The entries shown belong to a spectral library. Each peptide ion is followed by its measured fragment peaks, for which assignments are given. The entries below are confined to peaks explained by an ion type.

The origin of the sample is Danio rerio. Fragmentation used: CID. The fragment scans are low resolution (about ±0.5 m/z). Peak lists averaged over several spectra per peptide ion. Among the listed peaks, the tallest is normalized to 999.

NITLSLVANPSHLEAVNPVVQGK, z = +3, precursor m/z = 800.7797
311.2	64	b3-H2O
610.4	74	y6-NH3
627.6	493	y6
738.4	204	y14^2
741.6	891	y7 or b7
745.4	225	b14^2
781.0	404	b15^2
812.6	82	b8
830.6	999	y16^2 or b16^2
840.6	195	y8
887.6	410	b17^2
911.8	108	y9
936.2	81	b18^2
936.8	177	y18^2
1087.2	217	y21^2
1110.6	121	b11
1489.8	97	b14
1660.0	143	y16 or b16
Est. probability: 99%

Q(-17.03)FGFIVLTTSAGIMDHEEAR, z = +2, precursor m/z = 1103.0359
435.2	262	a4
463.2	548	b4
464.2	155	b4 isotope
504.2	139	y4
548.4	295	a5
576.4	764	b5
577.4	302	b5 isotope
641.4	999	y5
642.4	246	y5 isotope
675.4	662	b6
676.4	254	b6 isotope
756.4	210	y6
757.4	122	y6 isotope
766.0	143	y14^2
788.6	197	b7
815.4	132	y15^2
871.6	244	b8-H2O
872.0	141	y16^2
887.4	416	y7
888.4	220	y7 isotope
889.6	243	b8
972.6	153	b9-H2O
1000.6	175	y8
1001.6	86	y8 isotope
1057.6	738	y9
1058.6	374	y9 isotope
1094.0	267	parent-H2O^2
1128.6	401	y10
1129.6	285	y10 isotope
1215.6	532	y11
1216.6	284	y11 isotope
1316.6	301	y12
1417.8	500	y13
1418.8	303	y13 isotope
1512.8	117	y14-H2O
1530.8	344	y14
1531.8	243	y14 isotope
1629.8	106	y15
1960.0	191	b18
Est. probability: 99%

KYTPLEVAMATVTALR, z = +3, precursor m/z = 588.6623
288.0	94	y2
359.2	222	y3
360.2	42	y3 isotope
393.2	32	b3
460.4	278	y4
461.4	70	y4 isotope
552.8	95	b10^2
559.4	124	y5
560.4	44	y5 isotope
583.0	999	parent-H2O^3
603.4	81	b5 or b11^2
643.8	208	b12-H2O^2
652.8	168	b12^2
660.4	121	y6
661.4	46	y6 isotope
703.4	322	b13^2
729.8	91	b14-H2O^2
738.8	124	b14^2
795.4	83	b15^2
831.4	30	b7
862.6	30	y8
902.4	32	b8
Est. probability: 99%